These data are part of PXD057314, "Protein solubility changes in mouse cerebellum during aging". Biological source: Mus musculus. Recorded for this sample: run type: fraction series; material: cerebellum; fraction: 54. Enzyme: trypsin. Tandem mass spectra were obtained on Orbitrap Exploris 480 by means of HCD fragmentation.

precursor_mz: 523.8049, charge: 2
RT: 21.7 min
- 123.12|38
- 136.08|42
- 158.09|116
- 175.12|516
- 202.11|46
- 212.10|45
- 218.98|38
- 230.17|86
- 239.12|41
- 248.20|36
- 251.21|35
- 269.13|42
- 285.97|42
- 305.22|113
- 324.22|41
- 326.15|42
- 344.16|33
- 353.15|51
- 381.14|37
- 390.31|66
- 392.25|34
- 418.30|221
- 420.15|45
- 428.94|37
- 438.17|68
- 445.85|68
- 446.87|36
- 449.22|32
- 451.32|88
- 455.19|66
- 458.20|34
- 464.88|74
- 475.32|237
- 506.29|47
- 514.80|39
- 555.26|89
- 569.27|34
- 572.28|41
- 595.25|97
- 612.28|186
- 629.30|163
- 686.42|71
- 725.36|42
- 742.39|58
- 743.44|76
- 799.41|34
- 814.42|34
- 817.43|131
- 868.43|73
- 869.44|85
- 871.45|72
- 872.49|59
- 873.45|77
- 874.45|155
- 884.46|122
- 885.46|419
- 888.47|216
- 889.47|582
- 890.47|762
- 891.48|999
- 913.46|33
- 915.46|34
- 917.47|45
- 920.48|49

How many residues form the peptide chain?
Length: 7 residues.

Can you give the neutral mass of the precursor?
1045.595 Da, calculated as (m/z − 1.00728) × 2.

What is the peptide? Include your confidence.
(+304.21)-LGPNGER
Confidence in the match: firm

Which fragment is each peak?
175.12 → y1+ +R
572.28 → y5+
629.30 → y6+ +G
418.30 → b1+ +(+304.21)-L
475.32 → b2+ +G
686.42 → b4+ +PN
743.44 → b5+ +G
872.49 → b6+ +E
158.09 → y1-NH3+
344.16 → y3-NH3+
458.20 → y4-NH3+
555.26 → y5-NH3+
612.28 → y6-NH3+
390.31 → a1+
514.80 → prec-H2O++
269.13 → internal GPN
326.15 → internal GPNG
305.22 → tag ion

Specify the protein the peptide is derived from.
Lysine-specific demethylase 3B (Kdm3b, Q6ZPY7), residues 846 to 852.